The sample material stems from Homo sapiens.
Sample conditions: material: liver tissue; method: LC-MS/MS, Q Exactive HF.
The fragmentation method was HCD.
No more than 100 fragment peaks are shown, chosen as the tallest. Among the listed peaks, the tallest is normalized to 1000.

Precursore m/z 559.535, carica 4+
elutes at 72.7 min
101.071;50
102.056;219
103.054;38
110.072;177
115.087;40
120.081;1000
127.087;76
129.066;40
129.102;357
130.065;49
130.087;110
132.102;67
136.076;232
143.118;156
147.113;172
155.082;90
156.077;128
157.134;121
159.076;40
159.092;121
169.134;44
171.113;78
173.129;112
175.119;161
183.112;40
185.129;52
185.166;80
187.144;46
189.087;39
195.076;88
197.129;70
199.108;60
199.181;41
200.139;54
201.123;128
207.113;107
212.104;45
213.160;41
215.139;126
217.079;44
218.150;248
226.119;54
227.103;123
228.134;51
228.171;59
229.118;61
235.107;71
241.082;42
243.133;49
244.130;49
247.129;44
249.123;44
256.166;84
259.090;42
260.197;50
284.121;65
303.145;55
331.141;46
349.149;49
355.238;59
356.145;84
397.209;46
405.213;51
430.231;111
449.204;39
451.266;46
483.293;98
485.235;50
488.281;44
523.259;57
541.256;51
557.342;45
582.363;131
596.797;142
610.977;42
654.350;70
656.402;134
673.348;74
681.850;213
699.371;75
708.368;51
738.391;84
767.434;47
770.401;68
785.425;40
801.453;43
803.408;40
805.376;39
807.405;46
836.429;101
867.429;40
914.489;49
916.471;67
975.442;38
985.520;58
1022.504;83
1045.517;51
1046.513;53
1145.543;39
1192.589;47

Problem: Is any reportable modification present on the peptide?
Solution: None.

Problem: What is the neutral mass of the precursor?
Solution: That works out to 2234.111 Da: (m/z − 1.00728) × 4.

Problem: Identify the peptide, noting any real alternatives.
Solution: FSLGPEELGLFEDKDKPDAK (almost certain)

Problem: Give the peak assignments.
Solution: 120.081 = imm F, 129.102 = y1-H2O+, 218.150 = y2+, 102.056 = imm E, 681.850 = y12++, 147.113 = y1+, 596.797 = y10++, 201.123 = y2-NH3+, 430.231 = y4+, 130.087 = y1-NH3+, 207.113 = a2+, 738.391 = y13++, 356.145 = int(PEE), 673.348 = y6+, 235.107 = b2+, 916.471 = y8+, 523.259 = y9++, 200.139 = y2-H2O+, 1046.513 = y9+ isotope, 1045.517 = y9+, 405.213 = b4+, 1192.589 = y10+, 397.209 = int(LGPE), 801.453 = y7+, 610.977 = y16+++, 867.429 = y15++

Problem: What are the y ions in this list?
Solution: y1, y2, y4, y6, y7, y8, y9, y10, y12, y13, y15 and y16.

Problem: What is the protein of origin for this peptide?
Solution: Ubiquitin carboxyl-terminal hydrolase 40 (USP40, Q9NVE5), residues 70 to 89.